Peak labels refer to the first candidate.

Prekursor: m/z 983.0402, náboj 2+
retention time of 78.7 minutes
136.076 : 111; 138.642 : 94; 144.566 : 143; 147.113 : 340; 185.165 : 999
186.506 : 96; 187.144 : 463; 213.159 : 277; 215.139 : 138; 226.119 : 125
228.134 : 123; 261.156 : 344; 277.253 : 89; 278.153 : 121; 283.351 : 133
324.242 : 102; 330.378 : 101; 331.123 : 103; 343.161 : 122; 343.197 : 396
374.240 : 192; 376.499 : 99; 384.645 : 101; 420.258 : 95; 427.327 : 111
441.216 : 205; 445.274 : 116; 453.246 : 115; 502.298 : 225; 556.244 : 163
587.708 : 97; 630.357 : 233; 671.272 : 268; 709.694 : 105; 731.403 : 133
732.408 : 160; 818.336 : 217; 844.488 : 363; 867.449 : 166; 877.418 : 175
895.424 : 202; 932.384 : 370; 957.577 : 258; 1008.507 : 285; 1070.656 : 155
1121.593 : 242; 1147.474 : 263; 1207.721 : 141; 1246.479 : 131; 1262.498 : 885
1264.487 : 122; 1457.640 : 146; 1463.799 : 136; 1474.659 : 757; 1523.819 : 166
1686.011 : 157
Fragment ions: 147.113 y1, 187.144 a2, 215.139 b2, 228.134 int. QV, 261.156 y2, 343.161 int. QVD, 343.197 b3, 374.240 y3, 445.274 y4, 502.298 y5, 630.357 y7, 731.403 y8, 844.488 y9, 877.418 b8-H2O, 895.424 b8, 957.577 y10, 1008.507 b9, 1070.656 y11, 1121.593 b10, 1207.721 y12, 1523.819 y15
Suggested sequence: TIQVDNSHIILTGAGALNK
Posterior probability: 0.99
Other possibilities: none
Error: -1.6 ppm; Share of listed intensity explained: 40%; Cleavages seen: 14 of 18; Order not shown by the fragments: T1-I2, D5-S7, G13-A14

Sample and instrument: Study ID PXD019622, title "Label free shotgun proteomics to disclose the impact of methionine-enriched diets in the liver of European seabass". Species sampled: Dicentrarchus labrax. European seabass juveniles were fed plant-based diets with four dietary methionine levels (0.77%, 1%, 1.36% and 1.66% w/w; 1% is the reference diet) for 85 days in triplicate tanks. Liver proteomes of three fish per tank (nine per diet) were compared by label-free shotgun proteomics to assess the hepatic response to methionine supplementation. Sample conditions: material: liver; time: 85 days of feeding. Proteins were cut into peptides with trypsin. The experiment used Q Exactive as its mass spectrometer.